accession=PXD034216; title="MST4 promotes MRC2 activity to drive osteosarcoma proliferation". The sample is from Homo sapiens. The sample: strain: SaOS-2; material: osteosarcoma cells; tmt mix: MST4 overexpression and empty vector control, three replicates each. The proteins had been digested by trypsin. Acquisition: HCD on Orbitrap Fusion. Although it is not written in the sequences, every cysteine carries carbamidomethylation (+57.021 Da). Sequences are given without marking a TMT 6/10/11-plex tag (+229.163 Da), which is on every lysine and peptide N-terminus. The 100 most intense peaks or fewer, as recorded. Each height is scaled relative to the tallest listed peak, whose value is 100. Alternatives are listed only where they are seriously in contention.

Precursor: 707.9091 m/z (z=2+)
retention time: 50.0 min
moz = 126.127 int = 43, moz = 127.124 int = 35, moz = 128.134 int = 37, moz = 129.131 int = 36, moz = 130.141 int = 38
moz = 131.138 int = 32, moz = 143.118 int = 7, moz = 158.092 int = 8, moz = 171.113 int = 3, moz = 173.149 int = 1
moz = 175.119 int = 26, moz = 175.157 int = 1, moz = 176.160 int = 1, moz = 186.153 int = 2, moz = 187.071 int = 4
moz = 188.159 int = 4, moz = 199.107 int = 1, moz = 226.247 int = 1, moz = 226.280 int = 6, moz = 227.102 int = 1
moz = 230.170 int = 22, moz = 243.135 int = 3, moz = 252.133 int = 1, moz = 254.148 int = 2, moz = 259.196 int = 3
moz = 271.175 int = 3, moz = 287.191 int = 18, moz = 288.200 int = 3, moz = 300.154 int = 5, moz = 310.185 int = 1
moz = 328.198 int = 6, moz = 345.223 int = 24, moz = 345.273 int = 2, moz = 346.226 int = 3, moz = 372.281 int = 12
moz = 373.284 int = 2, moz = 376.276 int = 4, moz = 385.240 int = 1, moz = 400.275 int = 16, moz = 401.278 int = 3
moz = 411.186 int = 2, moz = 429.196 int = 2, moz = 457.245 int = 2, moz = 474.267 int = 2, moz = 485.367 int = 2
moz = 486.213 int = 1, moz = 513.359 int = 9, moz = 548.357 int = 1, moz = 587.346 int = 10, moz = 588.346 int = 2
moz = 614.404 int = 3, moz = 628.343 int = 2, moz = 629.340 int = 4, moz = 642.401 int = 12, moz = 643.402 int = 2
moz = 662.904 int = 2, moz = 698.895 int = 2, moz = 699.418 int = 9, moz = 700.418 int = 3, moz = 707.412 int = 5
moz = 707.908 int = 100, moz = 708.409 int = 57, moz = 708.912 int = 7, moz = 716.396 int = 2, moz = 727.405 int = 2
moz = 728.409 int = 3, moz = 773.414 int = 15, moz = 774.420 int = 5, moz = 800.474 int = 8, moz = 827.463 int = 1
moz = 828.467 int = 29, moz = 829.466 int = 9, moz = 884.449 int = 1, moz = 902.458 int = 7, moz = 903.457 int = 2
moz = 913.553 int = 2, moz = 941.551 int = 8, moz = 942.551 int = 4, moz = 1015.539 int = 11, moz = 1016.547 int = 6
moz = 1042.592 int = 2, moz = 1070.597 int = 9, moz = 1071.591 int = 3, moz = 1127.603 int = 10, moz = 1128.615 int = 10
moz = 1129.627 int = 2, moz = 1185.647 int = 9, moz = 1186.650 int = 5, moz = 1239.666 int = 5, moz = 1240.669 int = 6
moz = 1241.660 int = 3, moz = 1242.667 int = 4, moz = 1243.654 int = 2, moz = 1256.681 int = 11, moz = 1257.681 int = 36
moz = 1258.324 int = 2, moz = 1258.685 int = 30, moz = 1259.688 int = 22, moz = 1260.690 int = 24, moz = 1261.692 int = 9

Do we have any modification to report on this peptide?
None to report.

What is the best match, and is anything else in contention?
GILEGELEGIR
Conf.: 0.99
Close rivals: none

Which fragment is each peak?
707.908 p++ | 708.409 p++ isotope | 126.127 reporter | 130.141 reporter | 128.134 reporter | 129.131 reporter | 127.124 reporter | 131.138 reporter | 828.467 b6 | 175.119 y1 | 345.223 y3 | 230.170 tag ion | 287.191 b1 | 400.275 b2 | 773.414 y7 | 372.281 a2 | 642.401 b4 | 1015.539 y9 | 1127.603 b9 | 587.346 y5 | 1128.615 b9 isotope | 513.359 b3 | 699.418 b5 | 1070.597 b8 | 829.466 b6 isotope | 800.474 a6 | 158.092 y1-NH3 | 941.551 b7 | 902.458 y8 | 143.118 internal GI-CO | 708.912 p++ 2nd isotope | 1016.547 y9 isotope | 328.198 y3-NH3 | 300.154 internal LEG | 774.420 y7 isotope | 942.551 b7 isotope | 187.071 internal EG | 346.226 y3 isotope | 243.135 internal LE | 1071.591 b8 isotope | 700.418 b5 isotope | 259.196 a1 | 271.175 y2-NH3 | 288.200 y2 | 171.113 internal GI | 401.278 b2 isotope | 614.404 a4 | 1129.627 b9 2nd isotope | 903.457 y8 isotope | 474.267 y4 | 643.402 b4 isotope | 698.895 p-H2O++ | 1042.592 a8 | 485.367 a3 | 457.245 y4-NH3 | 373.284 a2 isotope | 913.553 a7 | 429.196 internal LEGE | 716.396 y6 | 588.346 y5 isotope | 884.449 y8-H2O

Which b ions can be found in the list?
b1, b2, b3, b4, b5, b6, b7, b8 and b9.